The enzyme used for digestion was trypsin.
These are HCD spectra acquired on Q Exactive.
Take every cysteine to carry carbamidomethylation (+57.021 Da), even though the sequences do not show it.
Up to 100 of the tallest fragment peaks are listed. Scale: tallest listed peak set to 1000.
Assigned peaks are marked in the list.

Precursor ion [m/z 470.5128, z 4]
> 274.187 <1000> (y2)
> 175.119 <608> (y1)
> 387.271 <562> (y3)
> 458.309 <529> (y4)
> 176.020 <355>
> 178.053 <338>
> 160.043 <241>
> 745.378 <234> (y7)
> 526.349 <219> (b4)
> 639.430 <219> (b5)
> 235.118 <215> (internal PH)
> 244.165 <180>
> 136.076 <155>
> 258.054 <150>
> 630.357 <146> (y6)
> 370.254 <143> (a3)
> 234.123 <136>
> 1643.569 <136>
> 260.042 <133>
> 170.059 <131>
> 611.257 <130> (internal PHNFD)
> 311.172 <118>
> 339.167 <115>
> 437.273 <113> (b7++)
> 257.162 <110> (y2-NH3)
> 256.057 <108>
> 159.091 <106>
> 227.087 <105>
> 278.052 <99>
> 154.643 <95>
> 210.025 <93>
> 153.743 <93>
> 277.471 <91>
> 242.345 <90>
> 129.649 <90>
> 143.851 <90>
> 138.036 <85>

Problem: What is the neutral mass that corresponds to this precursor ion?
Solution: Applying (m/z − 1.00728) × 4 yields 1878.022 Da.

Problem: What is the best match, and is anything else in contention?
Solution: RQLKLPHNFDGDALVR, firm

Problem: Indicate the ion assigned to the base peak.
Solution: The peak at m/z 274.187 belongs to y2, i.e. the last 2 residues (VR), charge 1+.

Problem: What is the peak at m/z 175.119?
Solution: m/z 175.119 is identified as y1, representing the last residue (R), charge 1+.